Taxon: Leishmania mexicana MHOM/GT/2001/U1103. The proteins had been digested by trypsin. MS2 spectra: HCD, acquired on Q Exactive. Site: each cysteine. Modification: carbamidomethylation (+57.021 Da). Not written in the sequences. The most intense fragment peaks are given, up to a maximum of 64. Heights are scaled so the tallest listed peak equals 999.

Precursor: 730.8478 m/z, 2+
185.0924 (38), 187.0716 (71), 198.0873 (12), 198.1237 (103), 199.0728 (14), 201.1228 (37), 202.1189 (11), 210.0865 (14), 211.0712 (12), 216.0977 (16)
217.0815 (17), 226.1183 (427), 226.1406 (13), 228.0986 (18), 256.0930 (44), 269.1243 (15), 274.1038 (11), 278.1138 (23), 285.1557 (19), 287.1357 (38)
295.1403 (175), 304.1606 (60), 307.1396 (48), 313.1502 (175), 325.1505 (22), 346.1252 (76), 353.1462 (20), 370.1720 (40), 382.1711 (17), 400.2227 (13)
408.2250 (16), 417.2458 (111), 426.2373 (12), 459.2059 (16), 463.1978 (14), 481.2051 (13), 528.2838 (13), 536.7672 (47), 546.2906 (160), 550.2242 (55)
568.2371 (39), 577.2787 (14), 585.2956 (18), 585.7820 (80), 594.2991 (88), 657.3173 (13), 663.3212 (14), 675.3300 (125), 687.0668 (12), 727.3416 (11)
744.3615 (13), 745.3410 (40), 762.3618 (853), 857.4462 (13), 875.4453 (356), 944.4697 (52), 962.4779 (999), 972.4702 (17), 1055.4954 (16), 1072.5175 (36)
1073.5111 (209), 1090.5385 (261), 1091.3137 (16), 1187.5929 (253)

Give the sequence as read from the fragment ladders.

For the precursor at m/z 730.8478 in charge state 2+, the neutral mass is 1459.681 Da.

y fragments, read from the C-terminus, starting with one water and one proton (19.018):
y2 304.1606: +285.1428 = tentatively E + R, or V + W, order unknown
y3 417.2458: +113.0852 = L/I
y4 546.2906: +129.0448 = E
y5 675.3300: +129.0394 = E
y6 762.3618: +87.0318 = S
y7 875.4453: +113.0835 = L/I
y8 962.4779: +87.0326 = S
y9 1090.5385: +128.0606 = Q
y10 1187.5929: +97.0544 = P
Gap between the last y ion and the whole peptide (MH+): 273.10 = tentatively C(+57.02) + L/I, or S + W, order unknown

Beginning at a proton (1.007), read the b ions from the N-terminus:
b ion 187.0716: +186.0643 = tentatively W, or A + D, or E + G, order unknown
b ion 274.1038: +87.0322 = S

Putting the steps together: [gap 186.0643]SPQSLSEEL[gap 285.1428]. This is not a full sequence. Read L as L or I.

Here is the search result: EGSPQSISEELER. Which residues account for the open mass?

Gap 186.0643 -> EG (186.064)
Gap 285.1428 -> ER (285.144)
Its calculated mass is 1459.679 Da, and the precursor gives 1459.681.

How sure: confident, 99%
Peak identities: 185.0924: SP internal; 187.0716: b2; 198.0873: QS-H2O internal; 198.1237: PQ-CO internal; 199.0728: SE-H2O internal; 201.1228: SI internal; 216.0977: QS internal; 217.0815: SE internal; 226.1183: PQ internal; 256.0930: b3-H2O; 274.1038: b3; 287.1357: y2-NH3; 295.1403: SPQ-H2O internal; 304.1606: y2; 313.1502: SPQ internal; 346.1252: SEE internal; 353.1462: b4-H2O; 370.1720: GSPQ internal; 400.2227: y3-NH3; 417.2458: y3; 426.2373: PQSI internal; 459.2059: ISEE internal; 481.2051: b5-H2O; 528.2838: y4-H2O; 536.7672: y9-H2O++; 546.2906: y4; 568.2371: b6-H2O; 585.2956: y10-H2O++; 585.7820: y10-NH3++; 594.2991: y10++; 657.3173: y5-H2O; 675.3300: y5; 745.3410: y6-NH3; 762.3618: y6; 857.4462: y7-H2O; 875.4453: y7; 944.4697: y8-H2O; 962.4779: y8; 1072.5175: y9-H2O; 1073.5111: y9-NH3; 1090.5385: y9; 1187.5929: y10